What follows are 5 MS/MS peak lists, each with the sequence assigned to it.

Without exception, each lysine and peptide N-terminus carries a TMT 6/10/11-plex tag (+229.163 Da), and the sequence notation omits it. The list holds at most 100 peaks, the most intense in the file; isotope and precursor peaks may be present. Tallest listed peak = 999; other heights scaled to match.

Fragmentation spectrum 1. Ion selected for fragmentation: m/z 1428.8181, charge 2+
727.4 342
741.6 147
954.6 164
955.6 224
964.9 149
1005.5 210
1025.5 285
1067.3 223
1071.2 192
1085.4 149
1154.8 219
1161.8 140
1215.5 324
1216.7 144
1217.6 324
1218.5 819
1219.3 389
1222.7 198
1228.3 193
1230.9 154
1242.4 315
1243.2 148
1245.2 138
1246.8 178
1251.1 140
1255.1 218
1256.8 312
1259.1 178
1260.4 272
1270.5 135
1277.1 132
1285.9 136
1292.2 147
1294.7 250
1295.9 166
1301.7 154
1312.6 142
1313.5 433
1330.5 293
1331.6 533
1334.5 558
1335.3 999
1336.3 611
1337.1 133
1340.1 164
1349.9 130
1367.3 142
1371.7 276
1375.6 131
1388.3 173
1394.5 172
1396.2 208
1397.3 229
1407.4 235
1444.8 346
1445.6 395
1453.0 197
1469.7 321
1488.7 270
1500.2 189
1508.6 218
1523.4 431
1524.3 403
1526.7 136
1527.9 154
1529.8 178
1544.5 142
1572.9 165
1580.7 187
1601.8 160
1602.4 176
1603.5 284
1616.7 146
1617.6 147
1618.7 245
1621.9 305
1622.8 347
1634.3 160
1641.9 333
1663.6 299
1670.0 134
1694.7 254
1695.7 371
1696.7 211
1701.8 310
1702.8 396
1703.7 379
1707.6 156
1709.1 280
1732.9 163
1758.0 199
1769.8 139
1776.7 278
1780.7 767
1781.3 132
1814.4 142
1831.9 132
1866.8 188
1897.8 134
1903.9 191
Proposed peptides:
- IVLATNIAETGITIPDVVFVIDTGR, 0.90
Chemical formula: C127[13C]4H219N30[15N]O39
Mass error: +0.2 ppm
Species: Homo sapiens
Neutral mass: 2855.622 Da
Ion assignments: 1702.8: y16, 1703.7: y16 isotope, 727.4: b5, 1217.6: y11, 1621.9: b14-H2O, 1330.5: y12, 1025.5: b8, 1294.7: b11-H2O, 1005.5: y9, 1295.9: b11-H2O isotope, 954.6: b7, 1601.8: y15, 1312.6: b11, 1526.7: b13, 1831.9: y17

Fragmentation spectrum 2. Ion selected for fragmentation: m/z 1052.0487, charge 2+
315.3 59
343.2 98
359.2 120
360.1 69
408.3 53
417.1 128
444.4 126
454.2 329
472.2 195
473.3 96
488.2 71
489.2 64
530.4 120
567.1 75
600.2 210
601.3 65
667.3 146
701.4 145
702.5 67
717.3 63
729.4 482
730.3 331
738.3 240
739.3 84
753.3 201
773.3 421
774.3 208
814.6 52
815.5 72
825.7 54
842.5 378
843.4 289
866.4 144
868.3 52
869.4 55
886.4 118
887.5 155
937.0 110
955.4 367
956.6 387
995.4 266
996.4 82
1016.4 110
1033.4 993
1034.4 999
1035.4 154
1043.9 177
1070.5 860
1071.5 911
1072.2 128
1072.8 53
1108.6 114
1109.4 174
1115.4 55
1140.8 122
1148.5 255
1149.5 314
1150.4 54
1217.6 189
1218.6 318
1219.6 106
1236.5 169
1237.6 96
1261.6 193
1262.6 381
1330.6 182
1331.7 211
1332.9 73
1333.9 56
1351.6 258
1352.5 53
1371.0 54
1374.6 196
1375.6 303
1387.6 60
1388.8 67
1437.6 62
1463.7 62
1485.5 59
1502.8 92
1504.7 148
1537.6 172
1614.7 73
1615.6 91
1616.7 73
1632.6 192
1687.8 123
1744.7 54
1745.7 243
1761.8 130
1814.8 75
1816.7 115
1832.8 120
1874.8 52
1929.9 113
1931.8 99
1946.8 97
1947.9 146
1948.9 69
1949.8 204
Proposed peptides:
- LEQEILDFIGNNESPR, 0.99
Chemical formula: C89[13C]4H148N23[15N]O31
Mass error: -0.9 ppm
Species: Homo sapiens
Neutral mass: 2102.083 Da
Ion assignments: 1033.4: y9, 1070.5: b7, 729.4: b4, 773.3: y7, 842.5: b5, 955.4: b6, 454.2: b2-H2O, 1148.5: y10, 600.2: b3, 774.3: y7 isotope, 1374.6: y12, 472.2: b2, 1261.6: y11, 1217.6: b8, 1330.6: b9, 701.4: a4, 359.2: y3, 886.4: y8, 1016.4: y9-NH3, 343.2: b1, 1814.8: b14-NH3, 1614.7: y14-NH3, 488.2: y4, 601.3: b3 isotope, 1387.6: b10, 315.3: a1, 869.4: y8-NH3, 1744.7: b13, 868.3: y8-H2O

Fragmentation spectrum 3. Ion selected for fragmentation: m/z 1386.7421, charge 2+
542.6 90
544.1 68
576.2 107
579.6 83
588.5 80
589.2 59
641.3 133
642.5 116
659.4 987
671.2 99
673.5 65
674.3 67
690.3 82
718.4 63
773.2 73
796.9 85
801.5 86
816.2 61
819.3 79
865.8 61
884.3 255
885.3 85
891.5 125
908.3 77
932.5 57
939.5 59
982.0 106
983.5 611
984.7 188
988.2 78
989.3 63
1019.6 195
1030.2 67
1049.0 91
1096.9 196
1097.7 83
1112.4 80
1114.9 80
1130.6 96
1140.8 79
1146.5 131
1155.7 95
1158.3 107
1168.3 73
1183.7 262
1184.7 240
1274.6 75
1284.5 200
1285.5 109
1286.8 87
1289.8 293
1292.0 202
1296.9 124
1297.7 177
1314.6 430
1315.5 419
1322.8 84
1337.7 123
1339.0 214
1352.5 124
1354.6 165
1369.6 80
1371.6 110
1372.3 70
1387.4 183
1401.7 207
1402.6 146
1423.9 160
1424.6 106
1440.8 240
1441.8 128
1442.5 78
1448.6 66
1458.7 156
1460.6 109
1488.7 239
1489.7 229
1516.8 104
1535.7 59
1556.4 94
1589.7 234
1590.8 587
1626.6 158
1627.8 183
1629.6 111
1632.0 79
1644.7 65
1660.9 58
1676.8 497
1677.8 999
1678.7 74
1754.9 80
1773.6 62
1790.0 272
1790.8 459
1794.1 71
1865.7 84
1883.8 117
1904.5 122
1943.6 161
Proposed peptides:
- LGSTAPQVLSTSSPAQQAENEAK, 0.99
Chemical formula: C112[13C]8H200N30[15N]2O42
Mass error: -0.4 ppm
Species: Homo sapiens
Neutral mass: 2771.470 Da
Ion assignments: 659.4: b5, 983.5: b8, 1676.8: y14, 1314.6: y10, 1315.5: y10 isotope, 1790.0: y15, 1183.7: b10, 884.3: b7, 1440.8: b13-H2O, 1184.7: b10 isotope, 1488.7: y12, 1589.7: y13, 1489.7: y12 isotope, 1401.7: y11, 1297.7: y10-NH3, 1354.6: b12-NH3, 1458.7: b13, 1402.6: y11 isotope, 641.3: b5-H2O, 1146.5: y8, 1371.6: b12, 576.2: y3, 1155.7: a10, 801.5: y5-H2O, 885.3: b7 isotope, 690.3: y4, 588.5: b4, 1754.9: b16, 819.3: y5, 673.5: y4-NH3

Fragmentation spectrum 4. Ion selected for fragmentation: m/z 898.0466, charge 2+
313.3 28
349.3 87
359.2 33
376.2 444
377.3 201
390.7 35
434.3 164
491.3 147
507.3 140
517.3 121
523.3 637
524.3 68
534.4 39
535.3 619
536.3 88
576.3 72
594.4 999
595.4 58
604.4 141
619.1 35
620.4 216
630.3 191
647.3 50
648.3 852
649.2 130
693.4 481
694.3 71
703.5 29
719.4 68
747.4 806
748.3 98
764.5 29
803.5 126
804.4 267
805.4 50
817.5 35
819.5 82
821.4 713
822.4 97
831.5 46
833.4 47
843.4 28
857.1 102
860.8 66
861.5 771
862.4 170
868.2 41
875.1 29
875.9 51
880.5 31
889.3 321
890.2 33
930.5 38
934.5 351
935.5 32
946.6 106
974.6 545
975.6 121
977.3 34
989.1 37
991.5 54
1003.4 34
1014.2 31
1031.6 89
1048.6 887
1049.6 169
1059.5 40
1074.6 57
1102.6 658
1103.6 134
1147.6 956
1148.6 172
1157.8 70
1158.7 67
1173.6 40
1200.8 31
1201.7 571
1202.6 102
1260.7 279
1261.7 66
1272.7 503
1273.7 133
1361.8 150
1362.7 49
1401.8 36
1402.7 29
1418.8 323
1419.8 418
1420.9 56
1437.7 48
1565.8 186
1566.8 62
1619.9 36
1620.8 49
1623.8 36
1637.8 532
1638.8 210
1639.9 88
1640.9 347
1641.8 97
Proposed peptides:
- FGTIVNIQVAFK, 0.99
Chemical formula: C80[13C]8H141N17[15N]2O20
Mass error: -1.3 ppm
Species: Homo sapiens
Neutral mass: 1794.079 Da
Ion assignments: 594.4: y3, 1147.6: y8, 1048.6: y7, 648.3: b4, 747.4: b5, 861.5: b6, 821.4: y5, 1102.6: b8, 523.3: y2, 535.3: b3, 1201.7: b9, 974.6: b7, 1272.7: b10, 693.4: y4, 376.2: y1, 1419.8: b11, 934.5: y6, 1418.8: y11, 889.3: p-H2O²⁺, 1260.7: y9, 804.4: y5-NH3, 620.4: a4, 630.3: b4-H2O, 1148.6: y8 isotope, 862.4: b6 isotope, 1049.6: y7 isotope, 434.3: b2, 1361.8: y10, 507.3: a3, 1103.6: b8 isotope, 1273.7: b10 isotope, 649.2: b4 isotope, 803.5: y5-H2O, 517.3: b3-H2O, 975.6: b7 isotope, 946.6: a7, 1202.6: b9 isotope, 748.3: b5 isotope, 822.4: y5 isotope, 1031.6: y7-NH3, 536.3: b3 isotope, 349.3: a1, 576.3: y3-H2O, 694.3: y4 isotope, 524.3: y2 isotope, 719.4: a5, 1261.7: y9 isotope, 595.4: y3 isotope, 1074.6: a8, 1420.9: b11 isotope, 805.4: y5-NH3 isotope, 1362.7: y10 isotope, 359.2: y1-NH3, 935.5: y6 isotope, 843.4: b6-H2O

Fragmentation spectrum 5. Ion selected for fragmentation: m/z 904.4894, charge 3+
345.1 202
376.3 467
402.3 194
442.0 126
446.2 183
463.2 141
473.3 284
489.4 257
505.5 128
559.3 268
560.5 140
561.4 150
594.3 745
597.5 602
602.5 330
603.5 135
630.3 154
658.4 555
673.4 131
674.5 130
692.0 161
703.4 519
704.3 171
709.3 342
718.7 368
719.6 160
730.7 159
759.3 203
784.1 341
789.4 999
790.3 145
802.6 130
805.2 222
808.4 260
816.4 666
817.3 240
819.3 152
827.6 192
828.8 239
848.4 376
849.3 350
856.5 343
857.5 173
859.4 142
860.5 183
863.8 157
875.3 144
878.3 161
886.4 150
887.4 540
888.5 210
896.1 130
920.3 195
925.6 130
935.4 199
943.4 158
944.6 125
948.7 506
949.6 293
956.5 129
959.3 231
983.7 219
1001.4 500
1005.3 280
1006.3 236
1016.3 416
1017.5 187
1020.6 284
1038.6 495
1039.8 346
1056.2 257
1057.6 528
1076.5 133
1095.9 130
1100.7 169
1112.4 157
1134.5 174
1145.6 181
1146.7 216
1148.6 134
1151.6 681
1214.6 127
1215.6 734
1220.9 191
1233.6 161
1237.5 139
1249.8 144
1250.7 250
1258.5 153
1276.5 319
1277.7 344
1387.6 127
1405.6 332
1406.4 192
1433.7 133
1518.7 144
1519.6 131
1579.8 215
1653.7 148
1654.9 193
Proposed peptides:
- LVSIVDSLHLEMEEALTEQVAR, 0.99
Chemical formula: C115[13C]4H200N29[15N]O39S
Mass error: +1.8 ppm
Species: Homo sapiens
Neutral mass: 2710.446 Da
Ion assignments: 816.4: y7, 597.5: b9²⁺, 887.4: y8, 703.4: y6 or y12²⁺, 948.7: b15²⁺, 1038.6: b8-H2O, 1016.3: y9, 848.4: b13²⁺, 718.7: b11²⁺, 1039.8: b8-H2O isotope, 856.5: b6, 784.1: b12²⁺, 1405.6: y12, 602.5: y5, 1276.5: y11, 473.3: y4, 1005.3: b16²⁺, 817.3: y7 isotope, 888.5: y8 isotope, 345.1: y3, 1406.4: y12 isotope, 1017.5: y9 isotope, 1145.6: y10, 857.5: b6 isotope, 1233.6: b20²⁺, 943.4: b7, 1518.7: y13, 603.5: y5 isotope, 1519.6: y13 isotope

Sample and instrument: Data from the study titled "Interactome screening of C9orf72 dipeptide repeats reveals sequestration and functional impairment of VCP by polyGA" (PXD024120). This sample is of Homo sapiens origin. Digestion of the proteins employed trypsin. The instrument in this experiment was Orbitrap Fusion Lumos; ions were fragmented by CID. Low-resolution MS/MS; allow 0.5 m/z on fragment masses.